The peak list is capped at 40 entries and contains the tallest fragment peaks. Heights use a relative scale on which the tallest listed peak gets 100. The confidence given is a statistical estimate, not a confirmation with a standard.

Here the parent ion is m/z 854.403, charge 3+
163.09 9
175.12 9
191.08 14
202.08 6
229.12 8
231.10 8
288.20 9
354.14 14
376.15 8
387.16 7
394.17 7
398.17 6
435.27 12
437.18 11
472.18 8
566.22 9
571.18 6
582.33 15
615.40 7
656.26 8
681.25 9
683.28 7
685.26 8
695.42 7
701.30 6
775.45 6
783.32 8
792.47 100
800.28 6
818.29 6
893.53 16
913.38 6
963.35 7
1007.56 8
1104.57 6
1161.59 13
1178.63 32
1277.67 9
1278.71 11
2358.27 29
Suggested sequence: [Carbamyl]-FYTEDGNWDLVGNNTPIFFIR - 90%
Modified residues: carbamylation on the N-terminus; Chemical formula: C119H165N29O35; Calculated monoisotopic mass: 2560.2023 Da; Matched intensity: 65%; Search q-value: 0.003
Peak labels:
163.09 9 a1
175.12 9 y1
191.08 14 b1
202.08 6 n/a
229.12 8 internal-DL
231.10 8 n/a
288.20 9 y2
354.14 14 b2
376.15 8 n/a
387.16 7 internal-GNNT
394.17 7 n/a
398.17 6 n/a
435.27 12 y3
437.18 11 b3-H2O
472.18 8 n/a
566.22 9 b4-H2O
571.18 6 n/a
582.33 15 y4
615.40 7 n/a
656.26 8 n/a
681.25 9 b5-H2O
683.28 7 n/a
685.26 8 n/a
695.42 7 y5
701.30 6 n/a
775.45 6 y6-NH3
783.32 8 n/a
792.47 100 y6
800.28 6 n/a
818.29 6 n/a
893.53 16 y7
913.38 6 n/a
963.35 7 n/a
1007.56 8 y8
1104.57 6 y9-NH3
1161.59 13 y10-NH3
1178.63 32 y10
1277.67 9 n/a
1278.71 11 n/a
2358.27 29 n/a

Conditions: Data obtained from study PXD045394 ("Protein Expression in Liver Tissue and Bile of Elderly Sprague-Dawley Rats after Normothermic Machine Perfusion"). Organism of origin: Rattus norvegicus. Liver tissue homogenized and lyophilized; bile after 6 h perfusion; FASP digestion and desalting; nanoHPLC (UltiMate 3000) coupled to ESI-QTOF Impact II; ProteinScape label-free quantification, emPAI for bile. Conditions of this sample: strain: Sprague-Dawley; material: liver tissue. Digestion: trypsin. Instrument | impact II.